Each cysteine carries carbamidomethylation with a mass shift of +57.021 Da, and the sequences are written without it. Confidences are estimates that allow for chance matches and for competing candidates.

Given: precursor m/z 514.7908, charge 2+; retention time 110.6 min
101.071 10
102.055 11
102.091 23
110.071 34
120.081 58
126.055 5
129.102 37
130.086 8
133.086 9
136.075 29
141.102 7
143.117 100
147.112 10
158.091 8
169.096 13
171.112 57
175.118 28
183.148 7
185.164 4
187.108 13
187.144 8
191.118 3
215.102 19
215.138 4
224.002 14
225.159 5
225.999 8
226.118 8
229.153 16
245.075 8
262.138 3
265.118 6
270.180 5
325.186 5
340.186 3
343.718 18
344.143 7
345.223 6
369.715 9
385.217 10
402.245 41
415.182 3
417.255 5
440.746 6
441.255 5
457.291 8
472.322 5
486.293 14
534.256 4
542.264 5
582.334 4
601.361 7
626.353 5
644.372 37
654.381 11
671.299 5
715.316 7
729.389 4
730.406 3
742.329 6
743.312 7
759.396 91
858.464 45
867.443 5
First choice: GLVDELGGLR (very strong)
Chemical formula: C44H77N13O15
Precursor error: +0.8 ppm
Matched intensity: 51%
Bond coverage: 6 of 9
Precursor neutral mass: 1027.567 Da
Matched peaks: 102.055 = imm. E; 143.117 = a2; 158.091 = y1-NH3; 171.112 = b2; 175.118 = y1; 187.108 = internal VD-CO; 215.102 = internal VD; 245.075 = internal DE; 270.180 = b3; 344.143 = internal VDE; 345.223 = y3; 385.217 = y4-NH3; 402.245 = y4; 415.182 = internal DELG; 626.353 = y6-H2O; 644.372 = y6; 759.396 = y7; 858.464 = y8

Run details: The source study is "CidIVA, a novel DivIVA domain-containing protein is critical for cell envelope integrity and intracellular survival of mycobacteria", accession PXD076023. Experimental condition: organism: Mycobacterium smegmatis; material: cell lysate immunoprecipitate; treatment: anti-FLAG pull-down; time: 12 h growth. Digest: trypsin. Spectra from orbitrap, fragmentation method HCD.